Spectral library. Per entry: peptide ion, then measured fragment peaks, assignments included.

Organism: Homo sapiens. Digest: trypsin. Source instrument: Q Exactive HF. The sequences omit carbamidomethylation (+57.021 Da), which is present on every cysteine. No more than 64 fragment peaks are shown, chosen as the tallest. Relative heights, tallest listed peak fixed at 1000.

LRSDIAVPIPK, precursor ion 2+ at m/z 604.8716
102.06|23
110.07|193
120.08|110
129.10|372 [y1-H2O]
130.09|51 [y1-NH3]
134.63|24
136.08|57
147.11|211 [y1]
157.13|28
175.12|107
209.13|30
209.20|36
223.16|43
226.16|246 [y2-H2O]
244.17|1000 [y2]
251.15|35
256.86|27
305.98|53
378.23|32 [b7²⁺]
421.20|29
426.76|25 [b8²⁺]
472.25|94 [b4]
541.35|26
572.81|23
585.34|40 [b5]
586.33|35
656.37|258 [b6]
727.44|147 [a7]
755.44|491 [b7]
852.49|28 [b8]
937.58|696 [a9]
957.49|41
965.58|401 [b9]
966.56|27
1131.29|24
Reliability: 99%